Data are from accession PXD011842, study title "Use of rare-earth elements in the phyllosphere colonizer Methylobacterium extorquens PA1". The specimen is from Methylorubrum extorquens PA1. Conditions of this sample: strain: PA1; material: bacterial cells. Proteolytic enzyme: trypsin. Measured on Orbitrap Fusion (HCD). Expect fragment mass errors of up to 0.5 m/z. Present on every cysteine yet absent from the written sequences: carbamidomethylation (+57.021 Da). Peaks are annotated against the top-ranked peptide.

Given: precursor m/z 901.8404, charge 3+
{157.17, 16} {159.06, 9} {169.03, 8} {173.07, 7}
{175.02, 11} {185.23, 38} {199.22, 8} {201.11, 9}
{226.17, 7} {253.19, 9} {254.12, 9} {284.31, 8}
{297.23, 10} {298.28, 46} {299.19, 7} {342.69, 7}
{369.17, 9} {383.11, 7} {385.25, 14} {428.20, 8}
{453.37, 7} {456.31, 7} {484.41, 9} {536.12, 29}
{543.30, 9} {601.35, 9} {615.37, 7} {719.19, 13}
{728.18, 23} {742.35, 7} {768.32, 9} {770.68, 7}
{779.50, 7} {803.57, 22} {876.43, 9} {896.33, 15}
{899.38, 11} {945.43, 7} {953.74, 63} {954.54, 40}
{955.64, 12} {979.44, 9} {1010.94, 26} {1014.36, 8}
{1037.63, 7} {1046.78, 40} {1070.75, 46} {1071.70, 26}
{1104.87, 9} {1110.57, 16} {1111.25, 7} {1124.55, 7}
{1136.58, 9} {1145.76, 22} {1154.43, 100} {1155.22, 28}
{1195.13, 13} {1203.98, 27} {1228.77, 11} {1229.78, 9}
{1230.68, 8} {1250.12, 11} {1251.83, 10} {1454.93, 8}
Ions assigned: 601.35 [y5], 803.57 [y7], 1070.75 [y10], 536.12 [y10 2+], 1228.77 [y12], 1454.93 [y14], 728.18 [y14 2+], 876.43 [y17 2+], 1010.94 [y19 2+], 1110.57 [y21 2+], 1154.43 [y22 2+], 1203.98 [y23 2+], 185.23 [b2], 298.28 [b3], 199.22 [b4 2+], 484.41 [b5], 953.74 [b9], 719.19 [y14-H2O 2+], 779.50 [b8-H2O], 157.17 [y1-H2O or a2], 954.54 [b9 iso1], 1071.70 [y10 iso1], 1229.78 [y12 iso1]
Best match: ALLVSEALRPQAPEGTPAVTTEALLR
ID confidence: 99%
Mods: none
Theoretical neutral mass: 2702.4967 Da
Mass error: +1.0 ppm
Intensity explained: 59%
Bonds covered: 11 of 25
Order taken from the database: A1-L2, E6-A7, L8-R9, P10-A12, P13-E14, G15-T16, P17-V19, E22-R26